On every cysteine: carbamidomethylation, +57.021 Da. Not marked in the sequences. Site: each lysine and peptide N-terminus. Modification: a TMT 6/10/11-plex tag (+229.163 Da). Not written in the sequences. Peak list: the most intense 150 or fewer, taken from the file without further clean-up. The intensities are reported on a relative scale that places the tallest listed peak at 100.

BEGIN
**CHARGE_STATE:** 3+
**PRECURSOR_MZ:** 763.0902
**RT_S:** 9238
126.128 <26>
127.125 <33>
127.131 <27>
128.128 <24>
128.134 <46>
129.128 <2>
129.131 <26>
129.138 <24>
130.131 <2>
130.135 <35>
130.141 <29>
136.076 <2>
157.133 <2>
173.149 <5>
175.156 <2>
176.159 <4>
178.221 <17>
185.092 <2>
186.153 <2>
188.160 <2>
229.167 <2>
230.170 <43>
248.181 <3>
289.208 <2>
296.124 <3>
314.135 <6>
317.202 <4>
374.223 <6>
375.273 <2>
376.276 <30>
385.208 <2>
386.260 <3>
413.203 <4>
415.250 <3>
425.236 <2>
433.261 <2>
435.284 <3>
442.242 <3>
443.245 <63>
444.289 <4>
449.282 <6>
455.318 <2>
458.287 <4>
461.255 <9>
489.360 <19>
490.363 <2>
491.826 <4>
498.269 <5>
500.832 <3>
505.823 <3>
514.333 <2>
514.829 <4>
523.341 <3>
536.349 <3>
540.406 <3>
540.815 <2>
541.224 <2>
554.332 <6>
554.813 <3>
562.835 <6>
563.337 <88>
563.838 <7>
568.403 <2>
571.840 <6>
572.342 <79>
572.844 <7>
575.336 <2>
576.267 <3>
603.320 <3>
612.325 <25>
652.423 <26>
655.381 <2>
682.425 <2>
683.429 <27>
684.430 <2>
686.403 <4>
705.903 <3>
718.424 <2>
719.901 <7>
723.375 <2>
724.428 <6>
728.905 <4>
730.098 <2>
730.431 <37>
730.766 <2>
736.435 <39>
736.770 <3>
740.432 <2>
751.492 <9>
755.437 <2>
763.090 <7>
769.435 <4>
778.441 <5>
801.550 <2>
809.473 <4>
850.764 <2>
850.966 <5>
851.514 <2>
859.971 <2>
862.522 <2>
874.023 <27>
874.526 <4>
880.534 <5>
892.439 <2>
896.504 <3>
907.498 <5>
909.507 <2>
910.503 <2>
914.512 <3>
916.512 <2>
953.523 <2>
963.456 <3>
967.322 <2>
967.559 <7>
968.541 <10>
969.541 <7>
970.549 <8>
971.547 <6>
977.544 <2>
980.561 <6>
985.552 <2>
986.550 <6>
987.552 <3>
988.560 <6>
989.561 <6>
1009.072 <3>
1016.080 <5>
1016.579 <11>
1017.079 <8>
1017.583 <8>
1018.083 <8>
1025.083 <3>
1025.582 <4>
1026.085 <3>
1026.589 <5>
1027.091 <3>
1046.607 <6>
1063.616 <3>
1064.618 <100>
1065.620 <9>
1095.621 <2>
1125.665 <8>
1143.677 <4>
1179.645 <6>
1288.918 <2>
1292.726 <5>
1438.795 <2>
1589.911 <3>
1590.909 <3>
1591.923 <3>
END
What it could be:
- SGS(+79.97)PKLDPSEVYLK	99%
PTMs: phosphorylation on S3
Precursor mass error: +0.3 ppm
Matched intensity: 67%
Backbone bonds with an ion: 12 of 13
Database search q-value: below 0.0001
Protein match: Membrane-associated guanylate kinase, WW and PDZ domain-containing protein 3 (Magi3, Q9EQJ9)
Precursor neutral mass: 2286.249 Da
Residues the ladder does not order: P4-K5
Peak annotations:
* 1064.618 = y7
* 563.337 = b7-H3PO4 2+
* 443.245 = b3-H3PO4
* 128.134 = tag reporter
* 230.170 = cleaved tag
* 730.431 = precursor-H3PO4 3+
* 130.135 = tag reporter
* 127.125 = tag reporter
* 376.276 = y1
* 130.141 = tag reporter
* 683.429 = int(PKLD)
* 874.023 = y11 2+
* 127.131 = tag reporter
* 652.423 = y3
* 126.128 = tag reporter
* 129.131 = tag reporter
* 612.325 = b7 2+
* 129.138 = tag reporter
* 128.128 = tag reporter
* 489.360 = y2
* 751.492 = y4
* 1065.620 = y7 isotope
* 1125.665 = b7-H3PO4
* 563.838 = b7-H3PO4 2+ isotope
* 763.090 = precursor 3+
* 967.559 = y6
* 719.901 = b10-H3PO4 2+
* 1046.607 = y7-H2O
* 374.223 = b2
* 1179.645 = y8
* 449.282 = b5-H3PO4 2+
* 314.135 = int(PSE)
* 850.966 = b12-H3PO4 2+
* 880.534 = y5
* 498.269 = b5 2+
* 1292.726 = y9
* 317.202 = b1
* 413.203 = int(LDPS)
* 874.526 = y11 2+ isotope
* 769.435 = b11-H3PO4 2+
* 505.823 = b6-H3PO4 2+
* 603.320 = b7-H2O 2+
* 576.267 = int(PSEVY)
* 554.813 = b6 2+
* 296.124 = int(PSE-H2O)
* 136.076 = Imm-Y
* 568.403 = int(PKL)
* 289.208 = a1
* 730.766 = precursor-H3PO4 3+ isotope
* 862.522 = y5-H2O
* 490.363 = y2 isotope
* 541.224 = b3
* 185.092 = int(PS)
* 130.131 = tag reporter
* 655.381 = b9-H3PO4 2+
* 129.128 = tag reporter
* 455.318 = int(PK)
* 1438.795 = b10-H3PO4
* 684.430 = int(PKLD) isotope

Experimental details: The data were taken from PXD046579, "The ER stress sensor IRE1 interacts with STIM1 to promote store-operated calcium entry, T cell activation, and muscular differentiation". Species: Mus musculus. Sample conditions: strain: mouse embryonic fibroblasts; material: cells; medium: 25 mM glucose medium; extract: Fe-NTA phosphopeptide enrichment; mixed genotypes: IRE1 knockout and IRE1 knockout with IRE1-HA re-expression. Proteolysis was carried out with trypsin. The instrument in this experiment was Orbitrap Fusion Lumos; ions were fragmented by HCD.